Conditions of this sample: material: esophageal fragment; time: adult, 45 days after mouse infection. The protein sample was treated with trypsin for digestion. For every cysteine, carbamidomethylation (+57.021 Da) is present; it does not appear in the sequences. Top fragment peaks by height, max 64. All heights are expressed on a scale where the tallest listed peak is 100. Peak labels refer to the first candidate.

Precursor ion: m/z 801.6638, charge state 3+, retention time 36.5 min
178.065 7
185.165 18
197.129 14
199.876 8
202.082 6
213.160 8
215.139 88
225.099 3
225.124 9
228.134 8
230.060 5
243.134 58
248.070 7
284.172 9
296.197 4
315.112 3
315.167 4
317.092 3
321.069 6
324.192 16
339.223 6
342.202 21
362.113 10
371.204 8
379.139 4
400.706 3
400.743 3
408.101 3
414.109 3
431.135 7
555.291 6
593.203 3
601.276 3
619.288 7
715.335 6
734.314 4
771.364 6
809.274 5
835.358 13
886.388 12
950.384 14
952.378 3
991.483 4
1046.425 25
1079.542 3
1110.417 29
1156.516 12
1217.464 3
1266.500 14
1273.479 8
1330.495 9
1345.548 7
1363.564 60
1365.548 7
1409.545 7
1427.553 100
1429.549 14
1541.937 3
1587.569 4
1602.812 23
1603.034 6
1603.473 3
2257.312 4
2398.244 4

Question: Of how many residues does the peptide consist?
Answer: Residue count: 20.

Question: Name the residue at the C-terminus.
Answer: K = lysine.

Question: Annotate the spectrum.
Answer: y2 +HK 284.172; y3 +S 371.204; y5 +M[Oxidation]T 619.288; y6 +D 734.314; y7 +T 835.358; y8 +D 950.384; y9 +C 1110.417; y10 +Y 1273.479; y11 +G 1330.495; y12 +P 1427.553; y13 +C 1587.569; b2 +EI 243.134; b3 +V 342.202; y5-CH4SO 555.291; y5-H2O 601.276; y7-CH4SO 771.364; y8-CH4SO 886.388; y9-CH4SO 1046.425; y11-CH4SO 1266.500; y12-CH4SO 1363.564; y12-H2O 1409.545; b2-H2O 225.124; b3-H2O 324.192; a2 215.139; internal-IV-CO 185.165; internal-NS 202.082; internal-IV 213.160; internal-SH 225.099; internal-IN 228.134; internal-SC-H2O 230.060; internal-SC 248.070; internal-CPG 315.112; internal-INS 315.167; internal-CC 321.069; internal-NSC 362.113; internal-SCC 408.101; internal-PGYCD 593.203

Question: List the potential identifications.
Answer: EIVINSCCPGYCDTDM[Oxidation]TSHK (99%)